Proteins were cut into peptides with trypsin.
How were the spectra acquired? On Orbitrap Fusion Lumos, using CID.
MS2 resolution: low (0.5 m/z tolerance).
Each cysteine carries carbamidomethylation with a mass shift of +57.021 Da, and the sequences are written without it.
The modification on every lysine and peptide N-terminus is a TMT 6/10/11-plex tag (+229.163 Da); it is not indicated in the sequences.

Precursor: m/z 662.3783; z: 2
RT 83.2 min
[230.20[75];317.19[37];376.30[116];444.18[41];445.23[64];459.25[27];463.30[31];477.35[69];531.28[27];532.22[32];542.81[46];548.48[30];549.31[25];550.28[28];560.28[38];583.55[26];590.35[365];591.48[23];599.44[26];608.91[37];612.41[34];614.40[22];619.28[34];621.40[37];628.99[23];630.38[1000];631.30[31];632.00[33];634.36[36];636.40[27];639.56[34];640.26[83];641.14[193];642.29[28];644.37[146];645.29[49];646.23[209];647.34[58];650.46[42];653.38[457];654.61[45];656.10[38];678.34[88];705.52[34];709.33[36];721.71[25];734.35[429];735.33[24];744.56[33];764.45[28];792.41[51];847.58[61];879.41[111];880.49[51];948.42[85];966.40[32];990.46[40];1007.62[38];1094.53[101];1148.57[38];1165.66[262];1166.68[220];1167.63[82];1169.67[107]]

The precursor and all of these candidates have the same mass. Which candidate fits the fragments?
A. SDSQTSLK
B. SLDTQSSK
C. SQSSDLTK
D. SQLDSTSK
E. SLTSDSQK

Candidate C. How many b and y ions does each candidate match? 5 for A, 8 for B, 14 for C, 7 for D and 6 for E.

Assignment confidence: 99%
What each peak is:
- 653.38: precursor-H2O^2+
- 734.35: b5
- 590.35: y3
- 376.30: y1
- 879.41: y6
- 948.42: b7
- 477.35: y2
- 445.23: b2
- 880.49: y6 iso1
- 792.41: y5
- 990.46: y7-NH3
- 1007.62: y7
- 317.19: b1
- 705.52: y4
- 619.28: b4
- 532.22: b3
- 459.25: y2-H2O
- 735.33: b5 iso1
- 591.48: y3 iso1